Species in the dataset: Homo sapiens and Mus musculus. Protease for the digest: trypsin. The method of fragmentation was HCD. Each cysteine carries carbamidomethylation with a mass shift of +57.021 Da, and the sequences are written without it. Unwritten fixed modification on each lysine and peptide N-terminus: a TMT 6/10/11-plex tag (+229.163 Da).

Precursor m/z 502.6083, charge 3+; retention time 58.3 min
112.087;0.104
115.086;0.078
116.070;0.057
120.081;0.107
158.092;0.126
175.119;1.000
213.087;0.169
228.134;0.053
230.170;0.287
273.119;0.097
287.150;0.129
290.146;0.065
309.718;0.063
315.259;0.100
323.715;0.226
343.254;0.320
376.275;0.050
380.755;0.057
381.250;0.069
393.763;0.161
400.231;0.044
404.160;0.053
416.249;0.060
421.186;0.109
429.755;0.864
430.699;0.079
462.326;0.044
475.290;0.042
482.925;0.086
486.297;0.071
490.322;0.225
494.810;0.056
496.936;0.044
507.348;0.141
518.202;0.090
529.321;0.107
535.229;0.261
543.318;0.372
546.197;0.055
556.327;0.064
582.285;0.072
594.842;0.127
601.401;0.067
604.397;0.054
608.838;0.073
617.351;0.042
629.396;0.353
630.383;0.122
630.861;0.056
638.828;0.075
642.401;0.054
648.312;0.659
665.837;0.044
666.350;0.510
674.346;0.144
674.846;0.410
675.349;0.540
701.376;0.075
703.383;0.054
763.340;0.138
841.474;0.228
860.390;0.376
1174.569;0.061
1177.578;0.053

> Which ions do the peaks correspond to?
175.119 y1 +R | 290.146 y2 +D | 421.186 y3 +M | 535.229 y4 +N | 648.312 y5 +L | 763.340 y6 +D | 860.390 y7 +P | 430.699 y7 2+ | 582.285 y9 2+ +FR | 343.254 b1 +L | 490.322 b2 +F | 323.715 b3 2+ +R | 429.755 b5 2+ +PD | 486.297 b6 2+ +L | 543.318 b7 2+ +N | 608.838 b8 2+ +M | 666.350 b9 2+ +D | 158.092 y1-NH3 | 273.119 y2-NH3 | 404.160 y3-NH3 | 518.202 y4-NH3 | 629.396 b3-NH3 | 841.474 b5-NH3 | 315.259 a1 | 462.326 a2 | 496.936 precursor-NH3 3+ | 213.087 int. PD | 228.134 int. LN | 112.087 immonium R-NH3 | 120.081 immonium F | 230.170 intact tag

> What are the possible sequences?
LFRPDLNMDR (confident)